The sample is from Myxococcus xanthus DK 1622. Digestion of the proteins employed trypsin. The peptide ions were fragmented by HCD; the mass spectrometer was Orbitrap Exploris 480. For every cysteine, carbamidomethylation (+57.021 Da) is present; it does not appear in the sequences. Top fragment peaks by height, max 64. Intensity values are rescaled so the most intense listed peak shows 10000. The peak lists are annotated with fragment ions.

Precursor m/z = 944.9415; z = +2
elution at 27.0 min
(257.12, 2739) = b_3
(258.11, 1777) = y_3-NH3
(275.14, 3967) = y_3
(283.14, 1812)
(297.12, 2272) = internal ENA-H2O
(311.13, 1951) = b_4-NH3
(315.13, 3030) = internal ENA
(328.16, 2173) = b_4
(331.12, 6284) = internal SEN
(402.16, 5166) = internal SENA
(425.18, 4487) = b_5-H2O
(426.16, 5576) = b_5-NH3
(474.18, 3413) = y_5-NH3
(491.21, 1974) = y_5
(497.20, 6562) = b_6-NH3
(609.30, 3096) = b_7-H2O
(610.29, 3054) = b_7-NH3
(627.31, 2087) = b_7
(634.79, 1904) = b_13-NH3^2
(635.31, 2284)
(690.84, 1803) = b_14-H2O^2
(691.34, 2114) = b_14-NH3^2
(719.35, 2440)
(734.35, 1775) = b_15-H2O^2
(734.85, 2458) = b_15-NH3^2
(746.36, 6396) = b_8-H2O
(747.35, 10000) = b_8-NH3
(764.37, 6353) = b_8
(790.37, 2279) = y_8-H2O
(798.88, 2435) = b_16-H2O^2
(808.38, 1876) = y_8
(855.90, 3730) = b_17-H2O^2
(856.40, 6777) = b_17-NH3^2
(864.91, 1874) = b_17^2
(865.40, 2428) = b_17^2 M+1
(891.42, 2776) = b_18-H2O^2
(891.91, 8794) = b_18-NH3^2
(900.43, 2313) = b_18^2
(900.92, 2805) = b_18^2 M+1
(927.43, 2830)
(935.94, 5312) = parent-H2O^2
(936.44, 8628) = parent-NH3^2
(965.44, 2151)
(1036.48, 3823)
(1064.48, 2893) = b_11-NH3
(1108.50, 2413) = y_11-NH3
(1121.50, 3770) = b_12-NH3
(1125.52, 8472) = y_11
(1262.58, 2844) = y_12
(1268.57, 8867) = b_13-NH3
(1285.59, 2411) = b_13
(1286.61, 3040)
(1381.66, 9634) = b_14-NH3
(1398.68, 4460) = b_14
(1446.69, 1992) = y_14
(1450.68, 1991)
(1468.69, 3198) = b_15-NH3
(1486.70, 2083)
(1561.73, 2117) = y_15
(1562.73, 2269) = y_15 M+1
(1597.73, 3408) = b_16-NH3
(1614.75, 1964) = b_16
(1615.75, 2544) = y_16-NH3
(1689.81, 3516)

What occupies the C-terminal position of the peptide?
Alanine [A].

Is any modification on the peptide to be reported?
No reportable modification.

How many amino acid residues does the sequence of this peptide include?
It has 19 residues.

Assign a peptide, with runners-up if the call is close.
QAGADAIHPGYGFLSENAA
P(correct): 99%

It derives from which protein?
Propionyl-CoA carboxylase, alpha subunit (pccA, Q1DDA2), residues 74 to 92.